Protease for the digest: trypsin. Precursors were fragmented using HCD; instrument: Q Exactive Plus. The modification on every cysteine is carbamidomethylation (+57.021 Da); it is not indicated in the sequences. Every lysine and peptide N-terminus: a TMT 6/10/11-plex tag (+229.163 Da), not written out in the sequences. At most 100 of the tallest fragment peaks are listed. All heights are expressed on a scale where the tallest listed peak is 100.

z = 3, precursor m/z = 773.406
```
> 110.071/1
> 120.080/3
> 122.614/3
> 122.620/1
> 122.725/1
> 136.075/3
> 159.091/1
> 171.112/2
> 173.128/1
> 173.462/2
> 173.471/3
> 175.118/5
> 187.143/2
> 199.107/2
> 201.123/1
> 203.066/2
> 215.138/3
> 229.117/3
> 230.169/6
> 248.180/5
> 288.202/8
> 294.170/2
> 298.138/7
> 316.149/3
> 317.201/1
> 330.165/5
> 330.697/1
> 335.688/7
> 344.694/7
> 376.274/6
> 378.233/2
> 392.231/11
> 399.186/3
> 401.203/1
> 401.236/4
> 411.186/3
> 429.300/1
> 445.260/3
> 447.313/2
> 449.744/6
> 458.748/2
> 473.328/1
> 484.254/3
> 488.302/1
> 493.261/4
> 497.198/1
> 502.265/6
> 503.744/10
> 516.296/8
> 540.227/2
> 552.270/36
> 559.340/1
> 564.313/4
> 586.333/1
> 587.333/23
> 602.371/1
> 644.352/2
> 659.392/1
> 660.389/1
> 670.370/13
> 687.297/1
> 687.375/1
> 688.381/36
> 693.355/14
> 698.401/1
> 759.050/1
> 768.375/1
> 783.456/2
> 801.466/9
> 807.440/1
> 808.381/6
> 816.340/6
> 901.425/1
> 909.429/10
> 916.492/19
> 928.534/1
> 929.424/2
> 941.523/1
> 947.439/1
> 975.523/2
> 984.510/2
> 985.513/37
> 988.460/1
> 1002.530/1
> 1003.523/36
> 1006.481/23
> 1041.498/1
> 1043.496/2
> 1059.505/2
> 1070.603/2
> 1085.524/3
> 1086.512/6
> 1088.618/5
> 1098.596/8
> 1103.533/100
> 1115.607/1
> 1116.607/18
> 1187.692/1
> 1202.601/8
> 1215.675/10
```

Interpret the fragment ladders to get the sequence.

The precursor sits at m/z 773.406 with charge 3+, so the neutral mass is 2317.196 Da.

Reading from the C-terminal end, the y series starts at water plus a proton (19.018):
y1 175.118: +156.100 = R
y2 288.202: +113.084 = L/I
y4 564.313: +276.111 = a gap that could be E + F
y5 693.355: +129.042 = E
y6 808.381: +115.026 = D
y7 909.429: +101.048 = T
y8 1006.481: +97.052 = P
y9 1103.533: +97.052 = P
y10 1202.601: +99.068 = V
Taking the last y ion from MH+ leaves 1115.60 = a stretch that the mass alone does not identify

b series (read from the N-terminus; start 1.007, a proton):
b1 317.201: +316.194 = S with the terminal +229.16
b2 445.260: +128.059 = Q
b3 516.296: +71.036 = A
b4 587.333: +71.037 = A
b5 688.381: +101.048 = T
b6 801.466: +113.085 = L/I
b7 916.492: +115.026 = D
b8 1003.523: +87.031 = S
b9 1116.607: +113.084 = L/I
b10 1215.675: +99.068 = V

Result: SQAATLDSLVPPTDE(276.111 Da)LR, incomplete where a mass is shown. Leu and Ile weigh the same, so both are written L.

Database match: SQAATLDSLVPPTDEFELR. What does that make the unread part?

276.111: FE, 276.111 by calculation
Total: 2317.200 Da calculated, 2317.196 Da from the precursor.

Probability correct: 99%
Peak labels:
120.080 imm(F)
171.112 int PT-CO
173.128 int SL-CO
175.118 y1
187.143 int TL-CO
199.107 int PT
201.123 int SL
203.066 int DS
215.138 int TL
229.117 int LD
230.169 cleaved tag
288.202 y2
298.138 int LDS-H2O
316.149 int LDS
317.201 b1
330.165 int TLD
401.203 int ATLD
411.186 int PPTD
445.260 b2
488.302 a3
503.744 y8++
516.296 b3
540.227 int PPTDE
552.270 y9++
559.340 a4
564.313 y4
587.333 b4
660.389 a5
670.370 b5-H2O
687.297 int PPTDEF
688.381 b5
693.355 y5
783.456 b6-H2O
801.466 b6
808.381 y6
909.429 y7
916.492 b7
975.523 a8
985.513 b8-H2O
1003.523 b8
1006.481 y8
1085.524 y9-H2O
1086.512 y9-NH3
1088.618 a9
1098.596 b9-H2O
1103.533 y9
1116.607 b9
1202.601 y10
1215.675 b10